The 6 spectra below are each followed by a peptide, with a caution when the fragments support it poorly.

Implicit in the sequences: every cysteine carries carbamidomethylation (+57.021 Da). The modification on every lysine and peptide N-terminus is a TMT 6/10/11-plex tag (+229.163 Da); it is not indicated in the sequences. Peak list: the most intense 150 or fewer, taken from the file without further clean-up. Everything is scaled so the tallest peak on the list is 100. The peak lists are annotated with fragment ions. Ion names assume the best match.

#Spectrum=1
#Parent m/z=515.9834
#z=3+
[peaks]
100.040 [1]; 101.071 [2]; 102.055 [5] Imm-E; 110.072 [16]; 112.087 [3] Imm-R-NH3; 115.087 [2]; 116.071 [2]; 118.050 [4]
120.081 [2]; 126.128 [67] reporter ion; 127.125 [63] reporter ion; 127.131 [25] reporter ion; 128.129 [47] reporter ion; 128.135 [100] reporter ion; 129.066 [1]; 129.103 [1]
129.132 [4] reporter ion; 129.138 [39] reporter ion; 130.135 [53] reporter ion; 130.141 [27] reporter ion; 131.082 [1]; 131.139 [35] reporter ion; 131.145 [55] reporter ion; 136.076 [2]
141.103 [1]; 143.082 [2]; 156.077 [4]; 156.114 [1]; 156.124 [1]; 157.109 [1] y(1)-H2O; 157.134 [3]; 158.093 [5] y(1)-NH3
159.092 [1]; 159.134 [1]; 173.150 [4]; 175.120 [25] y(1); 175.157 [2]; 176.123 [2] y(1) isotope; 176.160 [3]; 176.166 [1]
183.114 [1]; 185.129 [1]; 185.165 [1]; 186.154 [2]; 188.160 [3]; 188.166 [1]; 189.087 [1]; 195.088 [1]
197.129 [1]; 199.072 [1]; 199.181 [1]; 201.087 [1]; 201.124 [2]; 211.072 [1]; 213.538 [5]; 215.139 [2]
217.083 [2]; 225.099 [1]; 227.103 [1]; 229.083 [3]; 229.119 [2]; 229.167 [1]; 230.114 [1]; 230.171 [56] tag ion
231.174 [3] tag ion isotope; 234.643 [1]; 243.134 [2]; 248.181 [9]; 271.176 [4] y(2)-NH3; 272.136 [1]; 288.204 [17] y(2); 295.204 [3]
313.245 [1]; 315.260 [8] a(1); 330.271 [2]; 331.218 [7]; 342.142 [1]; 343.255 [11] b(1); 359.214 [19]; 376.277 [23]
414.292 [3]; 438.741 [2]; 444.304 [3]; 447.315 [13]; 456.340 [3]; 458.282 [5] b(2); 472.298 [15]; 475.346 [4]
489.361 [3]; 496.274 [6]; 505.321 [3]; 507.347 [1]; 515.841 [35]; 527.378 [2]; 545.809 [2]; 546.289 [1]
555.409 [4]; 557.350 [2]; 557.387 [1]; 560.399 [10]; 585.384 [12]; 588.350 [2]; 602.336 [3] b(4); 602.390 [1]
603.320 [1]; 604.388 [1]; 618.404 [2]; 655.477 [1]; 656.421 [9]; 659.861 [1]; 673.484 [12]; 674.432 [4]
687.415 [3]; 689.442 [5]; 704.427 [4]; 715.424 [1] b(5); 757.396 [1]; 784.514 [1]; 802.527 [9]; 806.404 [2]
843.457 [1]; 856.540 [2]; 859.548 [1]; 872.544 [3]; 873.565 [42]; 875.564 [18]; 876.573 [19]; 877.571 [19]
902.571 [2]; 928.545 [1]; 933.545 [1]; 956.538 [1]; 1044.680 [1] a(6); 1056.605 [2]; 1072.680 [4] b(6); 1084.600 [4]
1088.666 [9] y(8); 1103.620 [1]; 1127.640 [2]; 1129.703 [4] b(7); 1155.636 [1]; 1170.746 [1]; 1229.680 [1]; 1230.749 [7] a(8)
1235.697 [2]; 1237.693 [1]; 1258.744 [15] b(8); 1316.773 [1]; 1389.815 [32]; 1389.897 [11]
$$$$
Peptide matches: {"LDGSIKGEIR": "65%", "LDGSIKGELR": "35%"}
I/L variants: identical fragment masses.
Precursor neutral mass: 1544.928 Da

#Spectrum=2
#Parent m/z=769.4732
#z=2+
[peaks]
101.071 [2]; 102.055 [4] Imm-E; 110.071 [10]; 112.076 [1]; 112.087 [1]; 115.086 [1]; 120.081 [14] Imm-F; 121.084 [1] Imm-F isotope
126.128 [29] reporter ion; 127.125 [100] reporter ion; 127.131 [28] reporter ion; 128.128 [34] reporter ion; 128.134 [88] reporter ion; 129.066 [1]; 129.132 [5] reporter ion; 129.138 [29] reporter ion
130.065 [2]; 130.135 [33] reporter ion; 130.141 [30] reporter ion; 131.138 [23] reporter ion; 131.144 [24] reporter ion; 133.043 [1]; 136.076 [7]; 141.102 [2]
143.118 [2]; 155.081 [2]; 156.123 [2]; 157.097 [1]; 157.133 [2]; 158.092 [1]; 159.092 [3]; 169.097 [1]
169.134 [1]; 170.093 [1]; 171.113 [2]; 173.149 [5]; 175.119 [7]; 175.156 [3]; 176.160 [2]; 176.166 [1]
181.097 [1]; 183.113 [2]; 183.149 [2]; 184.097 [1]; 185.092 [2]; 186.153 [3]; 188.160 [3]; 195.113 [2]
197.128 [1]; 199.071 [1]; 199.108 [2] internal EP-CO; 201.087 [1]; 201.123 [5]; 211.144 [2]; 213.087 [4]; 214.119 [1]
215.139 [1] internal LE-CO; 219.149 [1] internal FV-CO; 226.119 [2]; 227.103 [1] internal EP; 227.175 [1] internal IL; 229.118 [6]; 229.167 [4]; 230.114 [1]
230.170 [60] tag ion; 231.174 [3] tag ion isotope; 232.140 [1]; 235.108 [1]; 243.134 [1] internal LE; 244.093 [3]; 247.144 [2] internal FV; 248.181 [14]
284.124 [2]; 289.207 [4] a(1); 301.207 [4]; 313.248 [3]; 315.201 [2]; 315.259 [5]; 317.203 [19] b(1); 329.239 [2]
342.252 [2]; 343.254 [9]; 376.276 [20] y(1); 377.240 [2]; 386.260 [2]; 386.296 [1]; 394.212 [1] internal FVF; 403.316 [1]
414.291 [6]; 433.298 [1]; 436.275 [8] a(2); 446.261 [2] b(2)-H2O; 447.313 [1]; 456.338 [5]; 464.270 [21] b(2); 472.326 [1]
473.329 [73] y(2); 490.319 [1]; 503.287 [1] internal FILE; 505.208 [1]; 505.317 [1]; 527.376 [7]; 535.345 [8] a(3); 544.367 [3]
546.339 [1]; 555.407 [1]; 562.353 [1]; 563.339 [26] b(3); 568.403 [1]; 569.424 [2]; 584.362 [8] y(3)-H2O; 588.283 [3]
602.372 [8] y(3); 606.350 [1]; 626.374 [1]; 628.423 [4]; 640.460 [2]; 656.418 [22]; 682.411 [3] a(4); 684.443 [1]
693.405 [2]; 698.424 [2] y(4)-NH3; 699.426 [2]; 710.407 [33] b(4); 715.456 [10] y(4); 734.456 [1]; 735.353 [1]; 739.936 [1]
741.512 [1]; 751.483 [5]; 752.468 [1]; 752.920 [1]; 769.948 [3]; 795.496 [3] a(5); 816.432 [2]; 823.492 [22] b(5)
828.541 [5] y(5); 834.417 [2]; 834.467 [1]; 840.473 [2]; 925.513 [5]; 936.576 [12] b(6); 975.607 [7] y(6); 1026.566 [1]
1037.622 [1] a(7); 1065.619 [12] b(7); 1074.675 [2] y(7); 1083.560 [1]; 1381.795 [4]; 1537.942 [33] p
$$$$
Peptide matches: {"SFVFILEPK": "99%"}
Mods: only the fixed ones
Backbone bonds with an ion: 8 of 8
Taxon: Homo sapiens
Precursor neutral mass: 1536.932 Da
Order not fixed by the main ion series: none

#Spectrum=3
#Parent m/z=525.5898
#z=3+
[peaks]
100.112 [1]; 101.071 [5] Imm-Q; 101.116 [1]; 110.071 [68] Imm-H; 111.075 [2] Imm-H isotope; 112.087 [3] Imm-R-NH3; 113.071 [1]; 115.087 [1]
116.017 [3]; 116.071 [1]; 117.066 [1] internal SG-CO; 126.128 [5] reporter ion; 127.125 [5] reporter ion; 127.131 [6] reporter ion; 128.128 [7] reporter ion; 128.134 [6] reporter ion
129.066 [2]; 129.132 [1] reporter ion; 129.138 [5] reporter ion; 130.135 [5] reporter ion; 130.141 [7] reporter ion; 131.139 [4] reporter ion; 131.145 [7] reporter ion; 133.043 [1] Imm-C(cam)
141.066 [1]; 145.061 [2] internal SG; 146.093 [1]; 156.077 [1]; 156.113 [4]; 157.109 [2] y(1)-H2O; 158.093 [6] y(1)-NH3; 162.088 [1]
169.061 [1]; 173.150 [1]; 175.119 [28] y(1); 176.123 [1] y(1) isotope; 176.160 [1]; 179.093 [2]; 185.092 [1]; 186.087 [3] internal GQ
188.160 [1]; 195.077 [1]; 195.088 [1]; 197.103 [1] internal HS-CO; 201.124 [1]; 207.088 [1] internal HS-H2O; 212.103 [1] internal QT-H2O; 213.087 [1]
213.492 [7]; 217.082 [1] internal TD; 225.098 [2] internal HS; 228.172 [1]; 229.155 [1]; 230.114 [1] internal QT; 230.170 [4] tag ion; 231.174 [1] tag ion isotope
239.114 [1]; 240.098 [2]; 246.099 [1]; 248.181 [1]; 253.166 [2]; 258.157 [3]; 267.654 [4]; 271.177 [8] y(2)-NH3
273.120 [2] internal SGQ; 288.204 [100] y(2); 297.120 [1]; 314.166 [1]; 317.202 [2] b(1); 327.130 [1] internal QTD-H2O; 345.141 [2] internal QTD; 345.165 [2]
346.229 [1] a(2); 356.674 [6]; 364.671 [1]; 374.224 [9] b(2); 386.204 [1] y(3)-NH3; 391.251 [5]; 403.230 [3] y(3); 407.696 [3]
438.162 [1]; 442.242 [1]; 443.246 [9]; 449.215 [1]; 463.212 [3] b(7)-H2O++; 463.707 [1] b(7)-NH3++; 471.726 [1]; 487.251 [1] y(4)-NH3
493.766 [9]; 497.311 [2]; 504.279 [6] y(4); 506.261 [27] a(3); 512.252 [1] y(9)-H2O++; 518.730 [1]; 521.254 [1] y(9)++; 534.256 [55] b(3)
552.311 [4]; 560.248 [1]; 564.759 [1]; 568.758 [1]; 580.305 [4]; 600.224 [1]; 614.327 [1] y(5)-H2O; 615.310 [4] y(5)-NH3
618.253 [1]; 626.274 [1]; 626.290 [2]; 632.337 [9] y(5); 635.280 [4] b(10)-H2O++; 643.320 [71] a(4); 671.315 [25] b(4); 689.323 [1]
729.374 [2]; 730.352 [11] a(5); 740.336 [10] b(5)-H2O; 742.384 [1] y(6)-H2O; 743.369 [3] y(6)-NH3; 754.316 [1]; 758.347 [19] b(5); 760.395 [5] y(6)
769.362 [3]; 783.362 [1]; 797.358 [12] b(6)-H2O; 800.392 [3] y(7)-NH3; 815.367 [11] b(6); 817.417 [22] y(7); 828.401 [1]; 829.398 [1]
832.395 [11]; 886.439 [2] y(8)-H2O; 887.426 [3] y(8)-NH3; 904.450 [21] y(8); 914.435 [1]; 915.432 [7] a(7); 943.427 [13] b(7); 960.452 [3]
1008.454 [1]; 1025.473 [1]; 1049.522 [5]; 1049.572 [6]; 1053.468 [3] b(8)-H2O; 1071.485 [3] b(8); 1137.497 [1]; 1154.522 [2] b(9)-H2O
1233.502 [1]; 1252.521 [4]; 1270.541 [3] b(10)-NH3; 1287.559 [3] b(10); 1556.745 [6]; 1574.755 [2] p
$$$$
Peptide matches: {"SGCHSGQQTDLR": "99%"}
Mods: only the fixed ones
Backbone bonds with an ion: 11 of 11
Taxon: Homo sapiens
Precursor neutral mass: 1573.748 Da
Order not fixed by the main ion series: none

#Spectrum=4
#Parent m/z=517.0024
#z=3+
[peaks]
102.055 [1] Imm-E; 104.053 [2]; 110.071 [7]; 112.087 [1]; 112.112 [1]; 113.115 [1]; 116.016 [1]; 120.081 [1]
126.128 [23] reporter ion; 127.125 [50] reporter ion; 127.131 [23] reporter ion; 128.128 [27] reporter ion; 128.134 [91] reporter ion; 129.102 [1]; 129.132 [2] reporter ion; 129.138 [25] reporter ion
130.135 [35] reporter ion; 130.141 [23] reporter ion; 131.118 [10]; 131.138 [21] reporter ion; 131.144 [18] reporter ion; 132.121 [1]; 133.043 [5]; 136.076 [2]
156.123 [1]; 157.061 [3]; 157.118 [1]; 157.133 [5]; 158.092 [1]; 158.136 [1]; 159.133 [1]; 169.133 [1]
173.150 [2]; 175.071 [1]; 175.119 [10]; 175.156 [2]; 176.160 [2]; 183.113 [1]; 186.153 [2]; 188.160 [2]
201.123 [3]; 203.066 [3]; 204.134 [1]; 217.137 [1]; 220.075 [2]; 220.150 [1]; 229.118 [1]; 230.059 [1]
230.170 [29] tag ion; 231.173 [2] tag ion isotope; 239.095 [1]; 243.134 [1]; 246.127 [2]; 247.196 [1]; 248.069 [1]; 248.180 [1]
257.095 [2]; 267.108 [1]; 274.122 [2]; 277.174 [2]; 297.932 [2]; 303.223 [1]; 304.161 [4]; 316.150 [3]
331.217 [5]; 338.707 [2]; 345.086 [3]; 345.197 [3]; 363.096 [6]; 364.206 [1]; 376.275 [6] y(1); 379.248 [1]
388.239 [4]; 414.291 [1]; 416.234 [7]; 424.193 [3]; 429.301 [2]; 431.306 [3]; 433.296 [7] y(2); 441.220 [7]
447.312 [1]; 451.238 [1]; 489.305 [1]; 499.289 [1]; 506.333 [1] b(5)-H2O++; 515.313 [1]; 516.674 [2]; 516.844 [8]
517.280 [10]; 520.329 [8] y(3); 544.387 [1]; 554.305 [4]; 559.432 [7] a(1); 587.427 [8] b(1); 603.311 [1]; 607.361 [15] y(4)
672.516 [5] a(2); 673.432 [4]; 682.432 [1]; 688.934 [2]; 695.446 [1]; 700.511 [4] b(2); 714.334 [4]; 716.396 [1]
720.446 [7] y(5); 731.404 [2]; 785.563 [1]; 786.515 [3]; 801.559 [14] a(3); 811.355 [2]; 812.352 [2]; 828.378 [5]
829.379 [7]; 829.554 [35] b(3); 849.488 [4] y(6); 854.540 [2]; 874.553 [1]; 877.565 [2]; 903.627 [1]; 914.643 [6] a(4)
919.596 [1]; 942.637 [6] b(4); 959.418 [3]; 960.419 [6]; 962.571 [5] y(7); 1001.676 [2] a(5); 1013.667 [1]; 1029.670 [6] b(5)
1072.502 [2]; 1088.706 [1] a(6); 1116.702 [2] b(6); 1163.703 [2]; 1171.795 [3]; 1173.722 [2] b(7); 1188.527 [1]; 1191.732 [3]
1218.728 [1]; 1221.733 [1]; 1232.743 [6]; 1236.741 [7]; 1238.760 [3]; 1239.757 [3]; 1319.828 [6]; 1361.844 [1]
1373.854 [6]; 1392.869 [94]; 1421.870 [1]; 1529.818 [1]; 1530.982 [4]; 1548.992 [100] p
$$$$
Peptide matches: {"KLEISSGK": "99%"}
Mods: only the fixed ones
Backbone bonds with an ion: 7 of 7
Taxon: Homo sapiens
Precursor neutral mass: 1547.985 Da
Order not fixed by the main ion series: none

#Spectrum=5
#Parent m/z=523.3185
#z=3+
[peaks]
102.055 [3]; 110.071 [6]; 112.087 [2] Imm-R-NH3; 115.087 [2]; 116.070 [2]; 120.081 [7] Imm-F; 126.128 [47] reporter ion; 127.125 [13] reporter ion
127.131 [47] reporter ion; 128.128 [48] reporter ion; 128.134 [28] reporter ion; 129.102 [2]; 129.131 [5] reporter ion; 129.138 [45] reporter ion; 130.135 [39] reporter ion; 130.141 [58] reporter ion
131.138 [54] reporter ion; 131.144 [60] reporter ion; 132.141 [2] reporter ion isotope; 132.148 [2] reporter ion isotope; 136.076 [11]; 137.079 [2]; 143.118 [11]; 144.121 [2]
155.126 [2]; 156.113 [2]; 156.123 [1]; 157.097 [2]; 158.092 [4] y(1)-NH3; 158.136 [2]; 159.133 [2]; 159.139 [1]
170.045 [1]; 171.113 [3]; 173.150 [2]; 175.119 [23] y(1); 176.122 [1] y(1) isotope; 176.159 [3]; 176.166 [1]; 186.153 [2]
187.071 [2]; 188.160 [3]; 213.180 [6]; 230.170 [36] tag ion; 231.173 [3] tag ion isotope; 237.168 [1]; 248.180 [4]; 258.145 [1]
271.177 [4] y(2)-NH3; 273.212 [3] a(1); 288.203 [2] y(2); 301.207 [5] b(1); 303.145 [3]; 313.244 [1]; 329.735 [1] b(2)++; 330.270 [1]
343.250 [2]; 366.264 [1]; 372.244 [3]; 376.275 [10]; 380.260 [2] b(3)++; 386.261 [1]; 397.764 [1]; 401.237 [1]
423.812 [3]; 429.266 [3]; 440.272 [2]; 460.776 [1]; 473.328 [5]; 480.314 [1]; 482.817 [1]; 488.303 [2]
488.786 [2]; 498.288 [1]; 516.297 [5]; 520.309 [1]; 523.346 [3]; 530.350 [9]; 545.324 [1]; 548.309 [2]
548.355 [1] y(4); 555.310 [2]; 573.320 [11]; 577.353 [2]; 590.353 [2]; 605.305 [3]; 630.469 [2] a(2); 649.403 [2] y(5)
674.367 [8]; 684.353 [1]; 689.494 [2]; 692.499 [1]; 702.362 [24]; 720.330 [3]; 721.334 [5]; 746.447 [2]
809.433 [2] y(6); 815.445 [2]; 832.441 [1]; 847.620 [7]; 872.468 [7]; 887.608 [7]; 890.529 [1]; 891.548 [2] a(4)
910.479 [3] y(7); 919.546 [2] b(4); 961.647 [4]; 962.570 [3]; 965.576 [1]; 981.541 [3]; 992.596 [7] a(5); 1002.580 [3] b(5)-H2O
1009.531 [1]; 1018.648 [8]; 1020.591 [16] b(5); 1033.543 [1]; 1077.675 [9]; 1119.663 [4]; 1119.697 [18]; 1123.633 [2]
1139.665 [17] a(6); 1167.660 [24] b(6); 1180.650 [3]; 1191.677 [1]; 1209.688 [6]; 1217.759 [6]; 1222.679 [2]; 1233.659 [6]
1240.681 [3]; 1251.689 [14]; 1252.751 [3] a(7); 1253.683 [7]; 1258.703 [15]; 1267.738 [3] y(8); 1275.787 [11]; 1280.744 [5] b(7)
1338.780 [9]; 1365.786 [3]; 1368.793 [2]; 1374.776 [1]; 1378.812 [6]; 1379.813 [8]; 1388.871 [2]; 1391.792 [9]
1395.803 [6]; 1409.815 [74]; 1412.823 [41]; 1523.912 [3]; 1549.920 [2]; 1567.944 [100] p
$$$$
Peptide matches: {"AKTCTFILR": "90%"}
Mods: only the fixed ones
Backbone bonds with an ion: 8 of 8
Taxon: Homo sapiens
Precursor neutral mass: 1566.934 Da
Order not fixed by the main ion series: none

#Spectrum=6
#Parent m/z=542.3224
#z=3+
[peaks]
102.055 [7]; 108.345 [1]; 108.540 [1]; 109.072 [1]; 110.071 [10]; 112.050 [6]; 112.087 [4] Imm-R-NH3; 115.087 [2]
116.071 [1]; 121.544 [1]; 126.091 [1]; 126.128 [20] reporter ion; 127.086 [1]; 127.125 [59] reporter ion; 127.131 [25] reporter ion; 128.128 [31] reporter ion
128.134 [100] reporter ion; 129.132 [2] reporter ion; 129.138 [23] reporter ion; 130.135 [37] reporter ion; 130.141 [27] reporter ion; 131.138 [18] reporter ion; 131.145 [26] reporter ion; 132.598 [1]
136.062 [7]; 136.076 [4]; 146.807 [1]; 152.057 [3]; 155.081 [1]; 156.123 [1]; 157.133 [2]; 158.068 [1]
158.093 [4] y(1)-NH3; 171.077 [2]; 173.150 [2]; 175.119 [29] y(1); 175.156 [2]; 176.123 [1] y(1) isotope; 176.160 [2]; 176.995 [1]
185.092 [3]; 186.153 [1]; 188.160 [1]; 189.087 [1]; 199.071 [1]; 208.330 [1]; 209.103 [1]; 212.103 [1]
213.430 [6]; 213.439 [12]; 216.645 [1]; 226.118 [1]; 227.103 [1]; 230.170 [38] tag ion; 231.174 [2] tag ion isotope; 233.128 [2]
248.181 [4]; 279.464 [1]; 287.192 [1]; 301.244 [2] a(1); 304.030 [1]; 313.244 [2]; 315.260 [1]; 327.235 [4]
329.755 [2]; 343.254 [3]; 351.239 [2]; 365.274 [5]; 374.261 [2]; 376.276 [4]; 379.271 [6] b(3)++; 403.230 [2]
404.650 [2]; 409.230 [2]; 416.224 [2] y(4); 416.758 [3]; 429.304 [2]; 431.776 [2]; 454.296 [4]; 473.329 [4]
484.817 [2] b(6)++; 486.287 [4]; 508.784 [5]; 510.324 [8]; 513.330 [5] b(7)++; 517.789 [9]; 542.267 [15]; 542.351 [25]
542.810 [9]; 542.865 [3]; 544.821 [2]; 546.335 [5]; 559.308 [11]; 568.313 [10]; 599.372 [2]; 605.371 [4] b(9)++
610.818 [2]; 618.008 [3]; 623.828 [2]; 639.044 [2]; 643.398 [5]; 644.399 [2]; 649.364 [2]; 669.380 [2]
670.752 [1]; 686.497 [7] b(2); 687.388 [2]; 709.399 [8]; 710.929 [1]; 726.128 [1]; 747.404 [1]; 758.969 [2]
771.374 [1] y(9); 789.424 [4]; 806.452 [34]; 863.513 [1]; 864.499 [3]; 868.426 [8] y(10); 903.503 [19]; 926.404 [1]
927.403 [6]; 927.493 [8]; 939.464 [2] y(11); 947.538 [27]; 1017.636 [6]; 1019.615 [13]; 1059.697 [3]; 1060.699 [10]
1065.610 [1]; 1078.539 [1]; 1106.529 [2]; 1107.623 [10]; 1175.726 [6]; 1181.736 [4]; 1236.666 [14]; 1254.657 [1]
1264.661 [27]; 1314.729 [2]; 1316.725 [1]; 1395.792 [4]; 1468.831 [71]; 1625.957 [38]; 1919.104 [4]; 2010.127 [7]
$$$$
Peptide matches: {"VKAPGGGPSPSGR": "90%"}
Mods: only the fixed ones
Backbone bonds with an ion: 7 of 12
Taxon: Homo sapiens
Precursor neutral mass: 1623.945 Da
Order not fixed by the main ion series: V1-K2, P8-S9, P10-G12

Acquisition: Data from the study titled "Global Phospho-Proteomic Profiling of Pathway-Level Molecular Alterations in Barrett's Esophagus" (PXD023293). The material is from Homo sapiens. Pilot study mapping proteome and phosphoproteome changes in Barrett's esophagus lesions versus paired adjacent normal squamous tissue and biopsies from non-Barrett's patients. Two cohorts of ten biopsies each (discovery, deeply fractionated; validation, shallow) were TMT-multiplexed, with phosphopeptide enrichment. Protein digestion was performed with trypsin. Instrument of acquisition: Q Exactive HF-X. The software merged each recognised isotope cluster into one peak at charge 1.